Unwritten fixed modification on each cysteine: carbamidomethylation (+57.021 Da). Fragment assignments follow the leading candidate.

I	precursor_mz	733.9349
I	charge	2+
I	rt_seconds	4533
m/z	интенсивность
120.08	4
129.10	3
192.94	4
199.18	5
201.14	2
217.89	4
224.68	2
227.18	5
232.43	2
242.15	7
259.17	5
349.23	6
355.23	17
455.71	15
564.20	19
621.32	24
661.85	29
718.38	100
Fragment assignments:
| m/z | ion |
|---|---|
| 621.32 | y5 |
| 718.38 | y6 +P |
| 227.18 | b2 +LI |
| 355.23 | b3 +Q |
| 129.10 | y1-18 |
| 199.18 | a2 |
| 242.15 | int(IQ) |
| 120.08 | imm. F |
Shortlist:
1. LIQLPALPPTFEK: highly likely
Mods: none | Formula: C71H115N15O18 | Theoretical neutral mass: 1465.8545 Da | Precursor mass error: +0.5 ppm | Share of listed intensity explained: 65% | Protein match: PCI domain-containing protein (CHLRE_17g708300v5, A0A2K3CPH2) | Location: 36-48 | Measured neutral mass: 1465.855 Da

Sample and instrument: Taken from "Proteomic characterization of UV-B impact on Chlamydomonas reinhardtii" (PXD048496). Taxonomy: Chlamydomonas reinhardtii. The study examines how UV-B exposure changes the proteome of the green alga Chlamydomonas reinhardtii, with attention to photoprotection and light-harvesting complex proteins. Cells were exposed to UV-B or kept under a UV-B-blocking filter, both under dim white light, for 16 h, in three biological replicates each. Recorded for this sample: material: cells, membrane-enriched pellet; treatment: control (UV-B blocked); time: 16 h; medium: High Salt Medium. Proteins were cut into peptides with trypsin. Instrument = Q Exactive HF.